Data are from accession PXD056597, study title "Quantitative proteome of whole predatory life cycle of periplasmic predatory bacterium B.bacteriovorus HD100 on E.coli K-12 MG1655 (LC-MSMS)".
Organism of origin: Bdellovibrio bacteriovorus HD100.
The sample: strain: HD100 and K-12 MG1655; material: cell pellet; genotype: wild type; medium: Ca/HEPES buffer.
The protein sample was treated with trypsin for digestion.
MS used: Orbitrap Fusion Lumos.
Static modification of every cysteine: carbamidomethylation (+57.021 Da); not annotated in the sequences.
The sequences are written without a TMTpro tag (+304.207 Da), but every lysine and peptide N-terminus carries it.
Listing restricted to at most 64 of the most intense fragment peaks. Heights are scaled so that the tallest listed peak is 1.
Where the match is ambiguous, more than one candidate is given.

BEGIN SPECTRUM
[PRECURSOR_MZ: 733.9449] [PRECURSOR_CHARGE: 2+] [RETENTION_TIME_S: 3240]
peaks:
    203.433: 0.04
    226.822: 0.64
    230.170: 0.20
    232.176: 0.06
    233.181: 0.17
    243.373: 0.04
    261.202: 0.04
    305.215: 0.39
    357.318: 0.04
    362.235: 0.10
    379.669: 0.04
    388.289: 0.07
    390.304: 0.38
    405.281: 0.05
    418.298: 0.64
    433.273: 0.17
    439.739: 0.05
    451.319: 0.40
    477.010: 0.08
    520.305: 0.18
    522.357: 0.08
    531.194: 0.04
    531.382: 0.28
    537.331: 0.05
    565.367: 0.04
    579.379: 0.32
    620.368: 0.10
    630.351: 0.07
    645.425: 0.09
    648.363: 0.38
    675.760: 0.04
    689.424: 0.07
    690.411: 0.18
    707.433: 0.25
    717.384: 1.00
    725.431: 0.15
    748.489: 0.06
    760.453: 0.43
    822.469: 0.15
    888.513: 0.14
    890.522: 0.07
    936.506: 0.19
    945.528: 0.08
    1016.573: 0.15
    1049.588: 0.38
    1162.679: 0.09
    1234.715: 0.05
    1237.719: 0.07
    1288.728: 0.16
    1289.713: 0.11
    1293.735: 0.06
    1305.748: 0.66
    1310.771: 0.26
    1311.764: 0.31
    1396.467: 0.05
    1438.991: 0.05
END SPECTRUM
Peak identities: 418.298 is b1 | 760.453 is b4 | 451.319 is y1 | 305.215 is intact tag | 390.304 is a1 | 1049.588 is y7 | 579.379 is y3 | 531.382 is b2 | 707.433 is y4 | 936.506 is y6 | 690.411 is y4-NH3 | 1016.573 is b7 | 822.469 is y5 | 725.431 is parent-NH3^2 | 888.513 is b5 | 645.425 is b3 | 945.528 is b6 | 522.357 is y2 | 689.424 is y4-H2O
Hits:
* ILNDQGAK - confident, 99%
Formula: C52[13C]14H113N13[15N]4O19
Calculated monoisotopic mass: 1465.8750 Da
Intensity explained: 45%
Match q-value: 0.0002
From protein: Activator of Hsp90 ATPase homologue 1/2-like C-terminal domain-containing protein (Bd3635, Q6MHB5)
Taxon: Bdellovibrio bacteriovorus